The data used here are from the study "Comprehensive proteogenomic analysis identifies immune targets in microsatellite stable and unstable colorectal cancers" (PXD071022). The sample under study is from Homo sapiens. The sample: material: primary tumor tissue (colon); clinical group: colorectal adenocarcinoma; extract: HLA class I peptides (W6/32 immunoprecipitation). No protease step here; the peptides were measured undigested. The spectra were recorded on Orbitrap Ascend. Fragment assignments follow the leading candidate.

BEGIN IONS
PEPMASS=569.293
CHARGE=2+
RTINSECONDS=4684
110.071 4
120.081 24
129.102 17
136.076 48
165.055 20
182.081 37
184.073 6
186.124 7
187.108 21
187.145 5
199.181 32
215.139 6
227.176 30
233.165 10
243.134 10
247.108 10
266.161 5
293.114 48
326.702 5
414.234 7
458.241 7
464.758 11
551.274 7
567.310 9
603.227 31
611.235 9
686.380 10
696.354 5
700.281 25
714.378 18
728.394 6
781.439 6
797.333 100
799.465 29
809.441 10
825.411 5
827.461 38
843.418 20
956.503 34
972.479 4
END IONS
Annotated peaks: y1 at 182.081; b2 at 266.161; b5 at 567.310; b6 at 714.378; b7 at 827.461; b7^2 at 414.234; b8 at 956.503; y2-18 at 293.114; a6 at 686.380; a7 at 799.465; H immonium at 110.071; F immonium at 120.081; Y immonium at 136.076
Assignment: HKAMVFLEY 99%
Modifications: none
Formula: C54H80N12O13S
Calculated mass: 1136.5689 Da
Cleavages seen: 5 of 8
Protein match: Fatty acyl-CoA reductase 1 (FAR1, Q8WVX9)
Taxon: Homo sapiens